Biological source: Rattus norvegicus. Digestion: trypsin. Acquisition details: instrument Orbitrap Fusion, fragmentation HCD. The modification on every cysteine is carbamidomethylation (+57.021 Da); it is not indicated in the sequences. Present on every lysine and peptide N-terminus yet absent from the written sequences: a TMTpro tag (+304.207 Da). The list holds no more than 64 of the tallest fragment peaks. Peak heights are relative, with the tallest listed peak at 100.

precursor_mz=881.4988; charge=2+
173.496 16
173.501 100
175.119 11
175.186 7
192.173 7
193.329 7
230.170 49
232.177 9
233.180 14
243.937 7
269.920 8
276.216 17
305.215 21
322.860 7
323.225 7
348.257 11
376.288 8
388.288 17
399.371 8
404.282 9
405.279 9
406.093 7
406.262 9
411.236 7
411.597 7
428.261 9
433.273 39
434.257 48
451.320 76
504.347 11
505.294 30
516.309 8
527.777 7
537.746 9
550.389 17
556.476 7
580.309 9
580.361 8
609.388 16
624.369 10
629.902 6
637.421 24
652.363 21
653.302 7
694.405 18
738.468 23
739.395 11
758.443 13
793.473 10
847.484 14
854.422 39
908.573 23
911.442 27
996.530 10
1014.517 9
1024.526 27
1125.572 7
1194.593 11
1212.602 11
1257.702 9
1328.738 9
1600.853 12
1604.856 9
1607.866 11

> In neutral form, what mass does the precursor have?
From (m/z − 1.00728) × 2 we get 1760.983 Da.

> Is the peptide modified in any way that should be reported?
No modifications to list.

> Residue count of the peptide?
The peptide has 11 residues.

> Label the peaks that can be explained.
* 451.320 = y1 +K
* 550.389 = y2 +V
* 637.421 = y3 +S
* 738.468 = y4 +T
* 908.573 = y6 +GI
* 1257.702 = y9 +FSD
* 1328.738 = y10 +A
* 434.257 = b1 +E
* 505.294 = b2 +A
* 652.363 = b3 +F
* 739.395 = b4 +S
* 854.422 = b5 +D
* 911.442 = b6 +G
* 1024.526 = b7 +I
* 1125.572 = b8 +T
* 1212.602 = b9 +S
* 1194.593 = b9-H2O
* 406.262 = a1
* 624.369 = a3
* 996.530 = a7
* 305.215 = cleaved tag

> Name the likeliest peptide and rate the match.
EAFSDGITSVK, 99%